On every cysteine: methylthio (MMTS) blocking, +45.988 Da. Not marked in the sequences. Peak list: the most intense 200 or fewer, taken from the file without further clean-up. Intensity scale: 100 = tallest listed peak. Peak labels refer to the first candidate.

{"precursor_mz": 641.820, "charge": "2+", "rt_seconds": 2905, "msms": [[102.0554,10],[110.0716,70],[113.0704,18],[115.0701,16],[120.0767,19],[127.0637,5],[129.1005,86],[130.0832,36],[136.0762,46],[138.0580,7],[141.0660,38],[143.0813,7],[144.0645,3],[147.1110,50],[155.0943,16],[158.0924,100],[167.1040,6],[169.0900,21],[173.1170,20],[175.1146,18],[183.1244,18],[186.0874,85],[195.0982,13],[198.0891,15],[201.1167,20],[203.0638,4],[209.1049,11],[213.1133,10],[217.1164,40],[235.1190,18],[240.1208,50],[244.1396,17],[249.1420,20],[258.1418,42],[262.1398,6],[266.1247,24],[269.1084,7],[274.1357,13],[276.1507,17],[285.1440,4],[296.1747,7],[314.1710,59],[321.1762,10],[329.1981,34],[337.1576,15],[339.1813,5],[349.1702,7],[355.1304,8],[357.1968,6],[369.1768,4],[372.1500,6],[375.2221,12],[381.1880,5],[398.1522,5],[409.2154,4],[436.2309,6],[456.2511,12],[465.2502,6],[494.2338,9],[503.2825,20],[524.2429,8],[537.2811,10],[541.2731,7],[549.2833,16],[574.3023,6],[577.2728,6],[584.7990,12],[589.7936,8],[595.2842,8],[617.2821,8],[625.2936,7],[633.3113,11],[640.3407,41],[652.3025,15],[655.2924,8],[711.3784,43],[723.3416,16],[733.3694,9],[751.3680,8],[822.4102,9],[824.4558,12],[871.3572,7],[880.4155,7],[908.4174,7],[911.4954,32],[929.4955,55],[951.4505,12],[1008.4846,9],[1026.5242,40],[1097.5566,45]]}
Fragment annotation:
147.1110	y1+ +K
276.1507	y2+ +E
375.2221	y3+ +V
503.2825	y4+ +Q
711.3784	y6+ +AH
824.4558	y7+ +L
911.4954	y8+ +S
456.2511	y8++
1026.5242	y9+ +D
1097.5566	y10+ +A
549.2833	y10++
584.7990	y11++ +A
186.0874	b2+ +NA
372.1500	b4+ +AD
908.4174	b9+
129.1005	y1-H2O+
258.1418	y2-H2O+
355.1304	b4-NH3+
625.2936	b7-H2O+
158.0924	a2+
633.3113	precursor-NH3++
409.2154	internal SLAH
436.2309	internal AHQV
494.2338	internal HQVE
102.0554	Imm-E
110.0716	Imm-H
Assignment: NAADSLAHQVEK
Confidence: 0.99
Other possibilities: -
Chemical formula: C53H87N17O20
Calculated mass: 1281.6313 Da
Intensity explained: 44%
Bonds covered: 10 of 11
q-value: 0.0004
Source protein: Chaperone protein DnaK (dnaK, A8FLH2)
Species: Campylobacter jejuni
Neutral mass: 1281.625 Da
Stretches of unproven order: A7-H8

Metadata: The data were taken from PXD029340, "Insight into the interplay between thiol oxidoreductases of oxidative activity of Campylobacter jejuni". Species sampled: Campylobacter jejuni subsp. jejuni 81116. Sample conditions: strain: 81116; genome: CP000814; material: cells; extract: periplasmic proteins (osmotic shock, TCA precipitation); medium: BHI with 5% fetal bovine serum; time: 16-18 h; setting: microaerobic, 37 °C. Digestion of the proteins employed trypsin. For these measurements the instrument was Q Exactive.